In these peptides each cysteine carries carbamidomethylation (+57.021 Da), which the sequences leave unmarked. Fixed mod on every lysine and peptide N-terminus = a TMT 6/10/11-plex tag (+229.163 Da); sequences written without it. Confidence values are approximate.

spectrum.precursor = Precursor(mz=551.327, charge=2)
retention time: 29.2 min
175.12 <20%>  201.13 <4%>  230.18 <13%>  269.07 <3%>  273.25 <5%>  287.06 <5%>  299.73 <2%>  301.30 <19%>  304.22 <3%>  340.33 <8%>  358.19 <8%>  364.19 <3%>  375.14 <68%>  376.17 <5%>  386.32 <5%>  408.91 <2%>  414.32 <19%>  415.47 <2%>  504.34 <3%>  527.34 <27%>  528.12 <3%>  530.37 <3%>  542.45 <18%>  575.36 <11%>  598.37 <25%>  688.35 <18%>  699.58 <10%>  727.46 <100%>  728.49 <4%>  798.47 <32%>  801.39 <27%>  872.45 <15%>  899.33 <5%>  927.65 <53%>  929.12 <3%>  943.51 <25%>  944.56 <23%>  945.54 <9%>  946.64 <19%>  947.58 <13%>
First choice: ALLAEAER [99%]
Mods: only the fixed ones
Formula: C45[13C]4H85N12[15N]O15
Calculated monoisotopic mass: 1100.6393 Da
Intensity explained: 75%
Backbone bonds with an ion: 7 of 7
Neutral mass: 1100.639 Da
Cleavage: one end was not made by the enzyme
Stretches of unproven order: none
Peak identities:
175.12,y1
273.25,a1
287.06,y2-NH3
301.30,b1
304.22,y2
358.19,y3-NH3
375.14,y3
376.17,y3 M+1
386.32,a2
414.32,b2
415.47,b2 M+1
504.34,y4
527.34,b3
542.45,precursor-H2O 2+
575.36,y5
598.37,b4
688.35,y6
727.46,b5
728.49,b5 M+1
798.47,b6
801.39,y7
927.65,b7

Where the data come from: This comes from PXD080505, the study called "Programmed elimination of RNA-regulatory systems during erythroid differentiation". The study covers Homo sapiens and Mus musculus. Experimental condition: material: sorted blood reticulocytes; method: TMT multiplexed, SPS-MS3 with FAIMS; fraction: BPRP fraction 03. Digestion of the proteins employed trypsin. Fragmentation type: CID. Expect fragment mass errors of up to 0.5 m/z.